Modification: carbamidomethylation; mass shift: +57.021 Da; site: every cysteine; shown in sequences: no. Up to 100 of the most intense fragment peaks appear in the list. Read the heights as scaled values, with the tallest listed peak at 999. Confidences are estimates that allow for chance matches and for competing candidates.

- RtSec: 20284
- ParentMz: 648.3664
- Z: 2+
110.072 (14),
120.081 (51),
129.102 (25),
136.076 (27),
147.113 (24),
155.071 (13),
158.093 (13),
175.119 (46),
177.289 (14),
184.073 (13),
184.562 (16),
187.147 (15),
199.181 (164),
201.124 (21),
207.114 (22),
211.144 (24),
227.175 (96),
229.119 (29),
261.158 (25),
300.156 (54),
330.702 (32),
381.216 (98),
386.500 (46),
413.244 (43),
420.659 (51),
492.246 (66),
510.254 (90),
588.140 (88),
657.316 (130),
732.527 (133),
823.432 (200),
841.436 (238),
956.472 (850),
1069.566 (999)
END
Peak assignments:
  147.113 y1 +K
  381.216 y3 +SF
  510.254 y4 +E
  657.316 y5 +F
  841.436 y7 +AL
  956.472 y8 +D
  1069.566 y9 +L
  227.175 b2 +LL
  129.102 y1-H2O
  492.246 y4-H2O
  823.432 y7-H2O
  199.181 a2
  201.124 int LD-CO
  229.119 int LD
  261.158 int LF
  300.156 int LDA
  120.081 Imm-F
Top candidate: LLLDALFESFK
Match confidence: 0.99
Also possible: none close
Modified residues: none
Chemical formula: C63H98N12O17
Monoisotopic mass: 1294.7173 Da
Precursor error: +0.7 ppm
Matched intensity: 84%
Bonds covered: 7 of 10
Measured neutral mass: 1294.718 Da

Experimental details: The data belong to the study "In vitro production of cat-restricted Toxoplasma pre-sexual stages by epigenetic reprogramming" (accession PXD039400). The study covers Homo sapiens and Toxoplasma gondii RH. Recorded for this sample: strain: RH AP2XII-1 mAID / AP2XI-2 mAID; material: infected human foreskin fibroblast cells; genotype: AP2XII-1 and AP2XI-2 conditional double knockdown (auxin-inducible degron); treatment: indole-3-acetic acid (AP2 depletion); time: 48 h; medium: DMEM with 10% fetal bovine serum. Digestion enzyme: trypsin. Data acquired on Q Exactive HF.